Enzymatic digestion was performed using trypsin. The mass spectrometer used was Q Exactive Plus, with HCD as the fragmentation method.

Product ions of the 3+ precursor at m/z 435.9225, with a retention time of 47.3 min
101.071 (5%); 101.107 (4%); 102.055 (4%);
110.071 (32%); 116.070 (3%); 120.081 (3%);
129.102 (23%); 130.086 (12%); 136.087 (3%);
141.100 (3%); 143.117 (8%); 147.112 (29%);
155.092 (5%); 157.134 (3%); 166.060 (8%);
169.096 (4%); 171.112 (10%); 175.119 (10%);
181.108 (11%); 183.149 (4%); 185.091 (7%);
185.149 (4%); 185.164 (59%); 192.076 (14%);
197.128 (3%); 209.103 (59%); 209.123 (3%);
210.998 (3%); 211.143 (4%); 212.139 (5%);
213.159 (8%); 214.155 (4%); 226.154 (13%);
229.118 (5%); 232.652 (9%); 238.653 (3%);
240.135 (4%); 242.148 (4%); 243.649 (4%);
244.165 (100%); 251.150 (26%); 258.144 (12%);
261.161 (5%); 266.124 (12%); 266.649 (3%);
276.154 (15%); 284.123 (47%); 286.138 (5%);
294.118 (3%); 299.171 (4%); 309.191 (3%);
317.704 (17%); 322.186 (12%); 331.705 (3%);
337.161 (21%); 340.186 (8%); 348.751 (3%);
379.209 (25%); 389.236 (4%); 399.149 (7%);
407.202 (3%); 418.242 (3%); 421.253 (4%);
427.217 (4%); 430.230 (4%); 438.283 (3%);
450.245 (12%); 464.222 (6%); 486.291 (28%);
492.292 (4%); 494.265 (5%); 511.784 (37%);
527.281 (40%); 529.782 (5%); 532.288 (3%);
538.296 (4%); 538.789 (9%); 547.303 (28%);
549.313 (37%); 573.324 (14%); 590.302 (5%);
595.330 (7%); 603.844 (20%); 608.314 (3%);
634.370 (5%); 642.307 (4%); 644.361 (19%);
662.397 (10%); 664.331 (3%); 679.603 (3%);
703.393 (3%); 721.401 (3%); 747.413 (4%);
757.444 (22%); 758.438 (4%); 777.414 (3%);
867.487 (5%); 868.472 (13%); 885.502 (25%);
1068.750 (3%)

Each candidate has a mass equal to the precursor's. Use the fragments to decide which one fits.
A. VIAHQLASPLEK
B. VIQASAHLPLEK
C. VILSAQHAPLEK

(A)
For the b and y ions, the match counts are 17 for A, 8 for B and 8 for C.

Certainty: near certain, 99%
Annotated peaks: 101.071: immonium Q, 101.107: immonium K, 102.055: immonium E, 110.071: immonium H, 129.102: y1-H2O, 130.086: y1-NH3, 147.112: y1, 181.108: AH-CO internal, 183.149: PL-CO internal, 185.091: SP internal, 185.164: a2, 209.103: AH internal, 211.143: PL internal, 213.159: b2, 214.155: QL-CO internal, 242.148: QL internal, 243.649: y4++, 258.144: y2-H2O, 266.124: HQ internal, 266.649: b5-NH3++, 276.154: y2, 322.186: IAH internal, 331.705: b6++, 337.161: AHQ internal, 340.186: PLE internal, 389.236: y3, 421.253: b4, 427.217: SPLE internal, 450.245: IAHQ internal, 486.291: y4, 511.784: y9++, 532.288: b5-NH3, 538.296: y10-H2O++, 538.789: y10-NH3++, 547.303: y10++, 549.313: b5, 573.324: y5, 595.330: y11-NH3++, 603.844: y11++, 644.361: y6, 662.397: b6, 757.444: y7, 867.487: y8-H2O, 868.472: y8-NH3, 885.502: y8
Probable second peptide in the scan: LHQLGLDPADPK (3+), giving 244.165: y2, 251.150: b2, 379.209: b3, 430.230: y4, 492.292: b4, 527.281: y5, 642.307: y6